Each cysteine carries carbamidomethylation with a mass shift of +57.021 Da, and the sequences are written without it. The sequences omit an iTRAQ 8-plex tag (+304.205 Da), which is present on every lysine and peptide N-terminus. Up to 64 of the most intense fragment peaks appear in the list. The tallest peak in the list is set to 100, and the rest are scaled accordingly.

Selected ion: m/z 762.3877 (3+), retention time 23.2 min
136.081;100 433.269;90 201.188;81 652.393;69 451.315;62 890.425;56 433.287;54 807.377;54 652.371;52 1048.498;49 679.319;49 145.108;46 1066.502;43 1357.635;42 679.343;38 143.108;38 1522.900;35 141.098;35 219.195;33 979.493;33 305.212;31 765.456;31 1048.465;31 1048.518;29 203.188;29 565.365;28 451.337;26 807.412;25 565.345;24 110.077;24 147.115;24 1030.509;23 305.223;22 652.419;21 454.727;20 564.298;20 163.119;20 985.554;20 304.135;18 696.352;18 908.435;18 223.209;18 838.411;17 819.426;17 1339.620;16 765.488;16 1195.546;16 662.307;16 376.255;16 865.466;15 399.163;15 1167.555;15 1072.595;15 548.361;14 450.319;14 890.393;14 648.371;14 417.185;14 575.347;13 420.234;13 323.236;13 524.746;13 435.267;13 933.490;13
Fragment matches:
305.212	whole tag
433.269	b1
451.315	y1
565.365	y2
652.393	y3
662.307	b3-NH3
679.343	b3
765.488	y4
807.412	b4
890.425	b5-H2O
908.435	b5
979.493	b6
985.554	y6
1048.498	b7-H2O
1066.502	b7
1072.595	y7
1339.620	b10-H2O
1357.635	b10
Best match: QMDQTASFSGYLSNK
ID confidence: 0.99
Other candidates: none
Mods: only the fixed ones; Chemical formula: C85[13C]14H157N25[15N]2O32S; Precursor error: -9.0 ppm; Matched intensity: 35%; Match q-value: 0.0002; Protein's organism: Arachis hypogaea; Neutral mass: 2284.141 Da; Residues the ladder does not order: M2-D3

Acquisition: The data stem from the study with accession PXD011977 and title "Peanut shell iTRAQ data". Sample organism: Arachis hypogaea. Proteins were digested with trypsin. MS used: TripleTOF 5600.